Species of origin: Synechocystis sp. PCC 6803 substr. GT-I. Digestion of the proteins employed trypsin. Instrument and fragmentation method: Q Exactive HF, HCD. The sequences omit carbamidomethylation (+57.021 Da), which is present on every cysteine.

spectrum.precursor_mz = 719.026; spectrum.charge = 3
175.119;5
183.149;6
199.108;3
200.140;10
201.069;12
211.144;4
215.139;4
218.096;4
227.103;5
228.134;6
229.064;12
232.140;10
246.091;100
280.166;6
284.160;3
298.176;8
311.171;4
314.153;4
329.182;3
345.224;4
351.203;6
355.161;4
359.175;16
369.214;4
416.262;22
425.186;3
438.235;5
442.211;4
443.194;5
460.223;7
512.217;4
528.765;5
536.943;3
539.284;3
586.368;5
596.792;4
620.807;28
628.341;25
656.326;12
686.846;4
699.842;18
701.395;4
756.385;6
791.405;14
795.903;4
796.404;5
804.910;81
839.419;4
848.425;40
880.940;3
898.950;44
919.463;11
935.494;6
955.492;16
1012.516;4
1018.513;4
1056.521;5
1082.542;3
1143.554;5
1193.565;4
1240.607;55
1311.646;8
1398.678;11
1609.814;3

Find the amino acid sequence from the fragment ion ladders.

The precursor at m/z 719.026, charge 3+, has a neutral mass of 2154.056 Da.

y series read C-terminus first; origin at water plus a proton (19.018):
y1 175.119: +156.101 = R
y2 232.140: +57.021 = G
y3 345.224: +113.084 = L/I
y4 416.262: +71.038 = A
y6 628.341: +212.079 = perhaps D + P (order unknown)
y7 791.405: +163.064 = Y
y8 919.463: +128.058 = Q
y9 1056.521: +137.058 = H
y10 1143.554: +87.033 = S
y11 1240.607: +97.053 = P
y12 1311.646: +71.039 = A
y13 1398.678: +87.032 = S
MH+ minus the last y ion: 756.39 = a gap (residues unknown)

b-ion series, N-terminus onward, starting at 1.007 (a proton):
b2 246.091: +245.084 = perhaps M + N (order unknown)
b3 359.175: +113.084 = L/I
b4 460.223: +101.048 = T
b? 1012.516: +552.293 = a gap (residues unknown)

Across the two ladders, b 460.223 to the complement of y 1398.678: 297.17 = a gap (residues unknown)

Putting the steps together: (245.084 Da)LT(297.17 Da)SAPSHQY(212.079 Da)ALGR. This is not a full sequence. Mass does not tell L from I, so L stands for either.

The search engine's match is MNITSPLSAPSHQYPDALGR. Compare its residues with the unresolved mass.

MN accounts for the 245.084 gap (calc. 245.083).
SPL accounts for the 297.17 gap (calc. 297.169).
PD accounts for the 212.079 gap (calc. 212.080).
Peptide mass: 2154.053 Da (calculated).

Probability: 99%
Marked peaks: 175.119 [y1], 232.140 [y2], 345.224 [y3], 416.262 [y4], 628.341 [y6], 791.405 [y7], 919.463 [y8], 1056.521 [y9], 528.765 [y9²⁺], 1143.554 [y10], 1240.607 [y11], 620.807 [y11²⁺], 1311.646 [y12], 656.326 [y12²⁺], 1398.678 [y13], 699.842 [y13²⁺], 756.385 [y14²⁺], 804.910 [y15²⁺], 848.425 [y16²⁺], 898.950 [y17²⁺], 955.492 [y18²⁺], 246.091 [b2], 359.175 [b3], 460.223 [b4], 1012.516 [b10], 795.903 [y15-H2O²⁺], 796.404 [y15-NH3²⁺], 839.419 [y16-H2O²⁺], 229.064 [b2-NH3], 442.211 [b4-H2O], 443.194 [b4-NH3], 218.096 [a2], 183.149 [PL-CO internal], 200.140 [NI-CO internal], 211.144 [PL internal], 215.139 [IT internal], 228.134 [NI internal], 280.166 [SPL-H2O internal], 298.176 [SPL internal], 311.171 [NIT-H2O internal], 329.182 [NIT internal], 369.214 [PLSA internal]